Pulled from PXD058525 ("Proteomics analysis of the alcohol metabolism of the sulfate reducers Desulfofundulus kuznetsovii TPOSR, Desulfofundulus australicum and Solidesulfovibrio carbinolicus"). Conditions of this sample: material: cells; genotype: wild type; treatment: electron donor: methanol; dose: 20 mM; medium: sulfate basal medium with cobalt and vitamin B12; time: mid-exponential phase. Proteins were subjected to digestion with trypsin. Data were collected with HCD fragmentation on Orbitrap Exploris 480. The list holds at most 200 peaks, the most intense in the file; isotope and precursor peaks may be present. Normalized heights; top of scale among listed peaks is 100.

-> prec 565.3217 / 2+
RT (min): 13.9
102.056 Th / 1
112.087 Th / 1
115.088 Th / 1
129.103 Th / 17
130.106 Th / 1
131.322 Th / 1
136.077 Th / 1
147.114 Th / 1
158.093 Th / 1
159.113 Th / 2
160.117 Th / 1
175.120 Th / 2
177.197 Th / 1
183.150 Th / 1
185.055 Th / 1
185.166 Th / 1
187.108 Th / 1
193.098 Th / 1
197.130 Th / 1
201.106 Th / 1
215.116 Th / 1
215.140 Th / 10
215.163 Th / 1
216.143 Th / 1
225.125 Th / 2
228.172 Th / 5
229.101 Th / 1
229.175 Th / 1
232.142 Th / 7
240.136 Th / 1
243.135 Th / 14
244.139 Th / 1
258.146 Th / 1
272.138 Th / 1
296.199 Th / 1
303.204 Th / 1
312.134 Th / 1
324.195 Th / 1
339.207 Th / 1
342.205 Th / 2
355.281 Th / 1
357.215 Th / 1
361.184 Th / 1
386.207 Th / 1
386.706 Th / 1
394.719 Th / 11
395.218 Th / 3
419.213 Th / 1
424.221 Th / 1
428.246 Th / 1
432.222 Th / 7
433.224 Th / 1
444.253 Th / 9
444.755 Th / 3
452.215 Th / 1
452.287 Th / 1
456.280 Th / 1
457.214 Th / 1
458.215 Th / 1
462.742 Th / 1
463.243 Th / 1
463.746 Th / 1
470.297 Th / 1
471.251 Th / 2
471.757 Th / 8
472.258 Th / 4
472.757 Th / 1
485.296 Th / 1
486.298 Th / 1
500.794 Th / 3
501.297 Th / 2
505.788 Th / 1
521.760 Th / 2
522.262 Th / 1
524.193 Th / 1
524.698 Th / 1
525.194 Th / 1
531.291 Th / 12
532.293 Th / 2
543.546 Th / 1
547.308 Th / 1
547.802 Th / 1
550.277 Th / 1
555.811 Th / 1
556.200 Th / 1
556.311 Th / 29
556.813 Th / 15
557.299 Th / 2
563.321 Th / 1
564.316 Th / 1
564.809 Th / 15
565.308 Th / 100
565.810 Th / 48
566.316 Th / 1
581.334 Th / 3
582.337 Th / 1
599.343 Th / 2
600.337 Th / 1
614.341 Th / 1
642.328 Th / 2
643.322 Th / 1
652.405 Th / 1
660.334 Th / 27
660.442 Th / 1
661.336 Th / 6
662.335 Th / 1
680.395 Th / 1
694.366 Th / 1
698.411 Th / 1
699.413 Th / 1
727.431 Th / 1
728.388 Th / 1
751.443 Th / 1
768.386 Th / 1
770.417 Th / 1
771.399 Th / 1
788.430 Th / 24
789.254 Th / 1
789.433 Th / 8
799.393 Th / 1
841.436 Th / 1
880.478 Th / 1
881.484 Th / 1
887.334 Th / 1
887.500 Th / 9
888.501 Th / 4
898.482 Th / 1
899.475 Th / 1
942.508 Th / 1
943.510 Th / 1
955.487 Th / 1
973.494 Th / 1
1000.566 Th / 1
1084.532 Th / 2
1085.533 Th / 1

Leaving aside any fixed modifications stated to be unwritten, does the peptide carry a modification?
None to report.

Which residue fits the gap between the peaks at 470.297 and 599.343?
Delta = 129.046; match: glutamate (E) (residue mass 129.043).

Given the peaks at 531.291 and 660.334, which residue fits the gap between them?
The match is glutamate (E): gap 129.043, residue mass 129.043.

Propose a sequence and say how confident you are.
ELVKEVAEGR (0.90)

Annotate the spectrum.
102.056: a1
112.087: imm R-17
158.093: y1-17
175.120: y1
215.116: y2-17
215.140: a2
216.143: a2 isotope
225.125: b2-18
228.172: int. VK
229.175: int. VK isotope
232.142: y2
240.136: int. KE-18
243.135: b2
244.139: b2 isotope
258.146: int. KE
324.195: b3-18
339.207: int. VKE-18
342.205: b3
357.215: int. VKE
361.184: y3
386.207: y7-17^2
386.706: y7-17^2 isotope
394.719: y7^2
395.218: y7^2 isotope
432.222: y4
433.224: y4 isotope
444.253: y8^2
444.755: y8^2 isotope
452.287: b4-18
470.297: b4
500.794: y9^2
501.297: y9^2 isotope
531.291: y5
532.293: y5 isotope
556.311: prec-18^2
556.813: prec-18^2 isotope
581.334: b5-18
582.337: b5-18 isotope
599.343: b5
642.328: y6-18
660.334: y6
661.336: y6 isotope
662.335: y6 2nd isotope
680.395: b6-18
698.411: b6
699.413: b6 isotope
751.443: b7-18
770.417: y7-18
771.399: y7-17
788.430: y7
789.433: y7 isotope
880.478: b8-18
881.484: b8-18 isotope
887.500: y8
888.501: y8 isotope

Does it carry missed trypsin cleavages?
1, namely after K4.

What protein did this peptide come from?
Sigma-54-dependent Fis family transcriptional regulator (C3Y92_00605, A0A4P6HFU7, Solidesulfovibrio carbinolicus), residues 287 to 296.

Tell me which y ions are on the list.
y1, y2, y3, y4, y5, y6, y7, y8 and y9.

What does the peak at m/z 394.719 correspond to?
The peak at m/z 394.719 belongs to y7^2, i.e. the last 7 residues (KEVAEGR), charge 2+.